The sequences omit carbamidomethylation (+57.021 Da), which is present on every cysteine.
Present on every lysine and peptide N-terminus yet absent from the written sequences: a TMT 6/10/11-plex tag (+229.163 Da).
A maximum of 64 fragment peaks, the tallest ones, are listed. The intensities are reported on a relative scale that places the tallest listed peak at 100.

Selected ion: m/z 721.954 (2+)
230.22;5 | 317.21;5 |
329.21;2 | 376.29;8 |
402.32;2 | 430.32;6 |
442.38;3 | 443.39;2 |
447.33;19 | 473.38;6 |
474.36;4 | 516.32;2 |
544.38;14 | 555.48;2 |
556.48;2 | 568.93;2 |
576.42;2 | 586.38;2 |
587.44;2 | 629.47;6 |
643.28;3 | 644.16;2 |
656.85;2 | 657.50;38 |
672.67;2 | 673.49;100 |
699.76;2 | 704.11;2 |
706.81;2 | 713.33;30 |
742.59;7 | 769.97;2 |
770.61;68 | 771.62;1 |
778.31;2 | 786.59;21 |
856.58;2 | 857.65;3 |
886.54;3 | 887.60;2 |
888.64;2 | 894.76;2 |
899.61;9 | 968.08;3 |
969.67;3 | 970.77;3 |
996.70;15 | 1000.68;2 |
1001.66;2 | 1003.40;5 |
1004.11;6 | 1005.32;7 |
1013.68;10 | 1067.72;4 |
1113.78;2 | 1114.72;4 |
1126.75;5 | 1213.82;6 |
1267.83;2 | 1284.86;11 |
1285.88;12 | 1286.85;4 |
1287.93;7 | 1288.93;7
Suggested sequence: SLNLLPEAK
Posterior probability: 0.99
Chemical formula: C60[13C]8H117N13[15N]2O18; Calculated mass: 1441.8910 Da; From protein: Amyloid-beta A4 precursor protein-binding family A member 2 (APBA2, Q99767); Taxon: Homo sapiens
Fragment annotation: y1 376.29, y2 447.33, y3 576.42, y4 673.49, y5 786.59, y6 899.61, y7 1013.68, y8 1126.75, b1 317.21, b3 544.38, b4 657.50, b5 770.61, b7 996.70, b8 1067.72, a2 402.32, a3 516.32, a4 629.47, a5 742.59, p-H2O++ 713.33, b5 isotope 771.62

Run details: The sample was obtained from Homo sapiens. Experimental condition: run type: fraction series; strain: Jurkat; material: cells; health: T-cell acute lymphoblastic leukemia cell line; time: 4 hours; tmt channels: vehicle (DMSO) x3, ALV1 1 µM, ALV2 1 µM; fraction: 16. Digested with trypsin. The peptide ions were fragmented by CID; the mass spectrometer was Orbitrap Fusion Lumos. Fragments were measured at unit resolution, so match them within 0.5 m/z.